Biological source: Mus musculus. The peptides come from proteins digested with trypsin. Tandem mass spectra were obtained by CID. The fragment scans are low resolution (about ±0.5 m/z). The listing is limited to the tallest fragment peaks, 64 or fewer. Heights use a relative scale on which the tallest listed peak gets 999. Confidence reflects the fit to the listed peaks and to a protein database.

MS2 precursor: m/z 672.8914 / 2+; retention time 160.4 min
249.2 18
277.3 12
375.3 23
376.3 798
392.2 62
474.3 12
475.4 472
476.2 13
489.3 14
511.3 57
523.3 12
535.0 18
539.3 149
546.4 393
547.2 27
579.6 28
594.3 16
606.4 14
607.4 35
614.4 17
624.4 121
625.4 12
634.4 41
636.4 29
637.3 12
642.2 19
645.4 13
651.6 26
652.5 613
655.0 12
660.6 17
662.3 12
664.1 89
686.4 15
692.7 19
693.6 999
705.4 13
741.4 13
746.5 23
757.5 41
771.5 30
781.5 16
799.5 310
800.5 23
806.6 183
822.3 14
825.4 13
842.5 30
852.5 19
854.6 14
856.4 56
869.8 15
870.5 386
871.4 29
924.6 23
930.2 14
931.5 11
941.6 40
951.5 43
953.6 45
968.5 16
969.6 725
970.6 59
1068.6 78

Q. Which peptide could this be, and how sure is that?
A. YLDFIFAVK[+229.1629] [0.99]

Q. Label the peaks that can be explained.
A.
- 376.3: y(1)+
- 392.2: b(3)+
- 475.4: y(2)+
- 476.2: y(2)+ iso1
- 511.3: a(4)+
- 539.3: b(4)+
- 546.4: y(3)+
- 624.4: a(5)+
- 634.4: b(5)-H2O+
- 652.5: b(5)+
- 664.1: prec-H2O++
- 693.6: y(4)+
- 771.5: a(6)+
- 799.5: b(6)+
- 800.5: b(6)+ iso1
- 806.6: y(5)+
- 842.5: a(7)+
- 870.5: b(7)+
- 871.4: b(7)+ iso1
- 941.6: a(8)+
- 951.5: b(8)-H2O+
- 953.6: y(6)+
- 969.6: b(8)+
- 970.6: b(8)+ iso1
- 1068.6: y(7)+

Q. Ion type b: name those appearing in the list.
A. b3, b4, b5, b6, b7 and b8.

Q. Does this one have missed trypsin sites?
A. None.

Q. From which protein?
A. Lysosome-associated membrane glycoprotein 2 (Lamp2, P17047), residues 286 to 294.

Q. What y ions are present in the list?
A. y1, y2, y3, y4, y5, y6 and y7.